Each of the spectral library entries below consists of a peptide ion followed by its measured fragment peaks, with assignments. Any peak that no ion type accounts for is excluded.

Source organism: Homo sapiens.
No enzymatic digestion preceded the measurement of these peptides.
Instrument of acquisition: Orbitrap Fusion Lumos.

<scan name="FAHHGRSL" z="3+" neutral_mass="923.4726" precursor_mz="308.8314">
<mz>777.410 706.373 569.315 552.288 432.256 351.188 275.125 219.134 209.103 195.088 191.118 181.108 120.081 110.071</mz>
<RelativeIntensity>0.030 0.119 0.903 0.072 0.280 0.042 0.030 0.027 0.265 0.041 0.024 0.137 1.000 0.323</RelativeIntensity>
<assignment>"y7" "y6" "y5" "y5-NH3" "y4" "internal-HGR" "internal-HH" "y2" "internal-AH" "internal-HG" "a2" "internal-AH-CO" "immonium F" "immonium H"</assignment>
</scan>
P(correct): 0.99